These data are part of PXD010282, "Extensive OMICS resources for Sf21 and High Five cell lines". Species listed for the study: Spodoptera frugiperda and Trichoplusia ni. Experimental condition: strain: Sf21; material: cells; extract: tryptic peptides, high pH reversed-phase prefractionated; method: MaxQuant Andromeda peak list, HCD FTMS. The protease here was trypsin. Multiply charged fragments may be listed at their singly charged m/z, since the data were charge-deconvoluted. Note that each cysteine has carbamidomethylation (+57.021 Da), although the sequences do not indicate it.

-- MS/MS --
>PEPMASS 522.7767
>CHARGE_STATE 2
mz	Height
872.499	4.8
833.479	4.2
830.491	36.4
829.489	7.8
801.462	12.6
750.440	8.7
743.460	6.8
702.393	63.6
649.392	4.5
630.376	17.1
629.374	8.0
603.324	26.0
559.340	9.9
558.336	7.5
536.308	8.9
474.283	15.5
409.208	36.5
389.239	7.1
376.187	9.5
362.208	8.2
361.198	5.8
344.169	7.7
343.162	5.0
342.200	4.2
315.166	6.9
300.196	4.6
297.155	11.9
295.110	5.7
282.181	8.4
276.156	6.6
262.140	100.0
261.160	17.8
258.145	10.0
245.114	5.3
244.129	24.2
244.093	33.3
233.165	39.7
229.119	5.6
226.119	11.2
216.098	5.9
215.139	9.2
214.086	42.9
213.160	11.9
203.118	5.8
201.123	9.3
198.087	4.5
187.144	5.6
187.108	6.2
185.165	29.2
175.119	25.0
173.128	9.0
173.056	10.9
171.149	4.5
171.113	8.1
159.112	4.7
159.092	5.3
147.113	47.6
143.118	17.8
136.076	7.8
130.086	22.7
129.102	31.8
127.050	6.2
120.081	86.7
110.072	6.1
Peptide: GDAVVELWR
Match probability: 0.99
Mods: none | Mass error: -1.1 ppm | Share of listed intensity explained: 22% | Backbone bonds with an ion: 7 of 8 | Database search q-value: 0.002 | Neutral mass: 1043.539 Da | Residues whose order the peaks leave open: G1-D2
Peak assignments:
702.393: y5
244.093: b3
603.324: y4
175.119: y1
474.283: y3
801.462: y6
173.056: b2
344.169: y2-NH3
315.166: a4
216.098: a3
361.198: y2
159.092: imm W
343.162: b4
872.499: y7
342.200: VEL internal